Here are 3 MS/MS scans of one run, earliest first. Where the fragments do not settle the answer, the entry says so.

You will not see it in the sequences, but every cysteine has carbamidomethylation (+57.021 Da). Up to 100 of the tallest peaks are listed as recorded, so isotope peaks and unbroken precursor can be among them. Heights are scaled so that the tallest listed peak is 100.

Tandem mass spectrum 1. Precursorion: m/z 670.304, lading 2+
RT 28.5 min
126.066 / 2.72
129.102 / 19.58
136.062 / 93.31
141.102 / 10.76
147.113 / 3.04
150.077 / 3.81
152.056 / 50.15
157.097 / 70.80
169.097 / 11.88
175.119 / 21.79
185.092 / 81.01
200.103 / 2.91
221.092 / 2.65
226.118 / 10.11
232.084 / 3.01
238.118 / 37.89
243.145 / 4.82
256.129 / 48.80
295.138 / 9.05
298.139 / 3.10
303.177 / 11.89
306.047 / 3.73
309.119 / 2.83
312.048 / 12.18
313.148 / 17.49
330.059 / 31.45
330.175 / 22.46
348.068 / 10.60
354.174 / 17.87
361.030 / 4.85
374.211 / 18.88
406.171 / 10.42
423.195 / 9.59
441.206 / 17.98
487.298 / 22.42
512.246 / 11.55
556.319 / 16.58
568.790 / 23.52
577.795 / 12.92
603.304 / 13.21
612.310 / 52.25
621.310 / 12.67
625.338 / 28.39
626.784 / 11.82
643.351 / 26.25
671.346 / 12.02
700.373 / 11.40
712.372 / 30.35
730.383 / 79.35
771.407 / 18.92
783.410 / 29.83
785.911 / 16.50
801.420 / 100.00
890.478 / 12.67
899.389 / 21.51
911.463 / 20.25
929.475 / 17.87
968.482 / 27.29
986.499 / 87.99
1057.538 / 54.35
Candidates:
  SPAGQASSS(ph)LAQR [0.85]
  SPAGQASS(ph)SLAQR [0.15]
Explained peaks (best match):
- y1, 175.119
- y2, 303.177
- y3, 374.211
- y4, 487.298
- y8, 899.389
- y12 2+, 626.784
- b2, 185.092
- b3, 256.129
- b4, 313.148
- b5, 441.206
- b6, 512.246
- y5-H3PO4, 556.319
- y6-H3PO4, 643.351
- y7-H3PO4, 730.383
- y7-NH3 2+, 406.171
- y8-H3PO4, 801.420
- y9-H3PO4, 929.475
- y10-H3PO4, 986.499
- y11-H3PO4, 1057.538
- y12-H3PO4 2+, 577.795
- b3-H2O, 238.118
- b4-H2O, 295.138
- b5-H2O, 423.195
- a2, 157.097
- precursor-H3PO4 2+, 621.310
- internal PA-CO, 141.102
- internal PA, 169.097
- internal QA, 200.103
- internal PAG, 226.118
- internal PAGQ, 354.174

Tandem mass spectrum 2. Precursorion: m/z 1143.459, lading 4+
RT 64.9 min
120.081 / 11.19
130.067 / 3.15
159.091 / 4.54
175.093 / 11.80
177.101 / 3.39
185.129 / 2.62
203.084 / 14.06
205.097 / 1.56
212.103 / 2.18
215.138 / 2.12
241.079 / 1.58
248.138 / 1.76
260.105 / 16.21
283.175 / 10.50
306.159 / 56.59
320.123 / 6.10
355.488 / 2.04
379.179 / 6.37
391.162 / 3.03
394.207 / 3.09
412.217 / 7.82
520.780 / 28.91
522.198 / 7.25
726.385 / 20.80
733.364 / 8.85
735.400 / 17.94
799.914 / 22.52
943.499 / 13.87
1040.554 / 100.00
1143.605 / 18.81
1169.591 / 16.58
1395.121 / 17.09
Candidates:
  MAGFDGS(ph)AWDEEEEEPPDHQY(ph)YNDFPGKEPPLGGVVDMR [0.35]
  MAGFDGS(ph)AWDEEEEEPPDHQYY(ph)NDFPGKEPPLGGVVDMR [0.35]
  MAGFDGSAWDEEEEEPPDHQY(ph)Y(ph)NDFPGKEPPLGGVVDMR [0.15]
Explained peaks (best match):
- y2, 306.159
- y7, 733.364
- y9, 943.499
- y10, 1040.554
- y10 2+, 520.780
- y11, 1169.591
- y14 2+, 726.385
- y15 2+, 799.914
- b2, 203.084
- b3, 260.105
- b5, 522.198
- internal GF-CO, 177.101
- internal GF, 205.097
- internal PGK, 283.175
- internal GFD, 320.123
- internal AGFD, 391.162
- internal PGKE, 412.217
- immonium F, 120.081
- immonium W, 159.091

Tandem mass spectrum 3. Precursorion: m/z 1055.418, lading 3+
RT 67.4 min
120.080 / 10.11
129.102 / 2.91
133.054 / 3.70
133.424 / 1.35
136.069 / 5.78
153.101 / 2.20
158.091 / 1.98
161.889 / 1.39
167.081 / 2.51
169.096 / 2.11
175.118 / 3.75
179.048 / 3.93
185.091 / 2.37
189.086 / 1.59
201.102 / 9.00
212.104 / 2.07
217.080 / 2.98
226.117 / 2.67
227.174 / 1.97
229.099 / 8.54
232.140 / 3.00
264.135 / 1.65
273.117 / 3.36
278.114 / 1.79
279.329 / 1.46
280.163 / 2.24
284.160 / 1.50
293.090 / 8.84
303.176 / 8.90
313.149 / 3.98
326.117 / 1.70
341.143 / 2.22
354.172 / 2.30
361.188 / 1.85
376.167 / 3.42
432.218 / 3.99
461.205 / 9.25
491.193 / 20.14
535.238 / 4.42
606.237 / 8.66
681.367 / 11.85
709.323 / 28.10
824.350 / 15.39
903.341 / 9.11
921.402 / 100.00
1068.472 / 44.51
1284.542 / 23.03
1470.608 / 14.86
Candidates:
  GSQMSTDTMVS(ph)NPMFDASEFPDNYEAGR [0.35]
  GSQMSTDT(ph)MVSNPMFDASEFPDNYEAGR [0.25]
  GSQMS(ph)TDTMVSNPMFDASEFPDNYEAGR [0.15]
  GSQMST(ph)DTMVSNPMFDASEFPDNYEAGR [0.10]
Explained peaks (best match):
- y1, 175.118
- y2, 232.140
- y3, 303.176
- y4, 432.218
- y6, 709.323
- y7, 824.350
- y8, 921.402
- y8 2+, 461.205
- y9, 1068.472
- y11, 1284.542
- y13, 1470.608
- b3, 273.117
- b5, 491.193
- y1-NH3, 158.091
- internal ST, 189.086
- internal NP, 212.104
- internal TD, 217.080
- internal PM, 229.099
- internal NY, 278.114
- internal PMF, 376.167
- immonium F, 120.080

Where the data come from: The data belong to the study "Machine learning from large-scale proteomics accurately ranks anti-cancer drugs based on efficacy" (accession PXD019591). organism=Homo sapiens. Recorded for this sample: material: cancer cell line. Enzyme used for proteolysis: trypsin. The instrument used was Q Exactive Plus.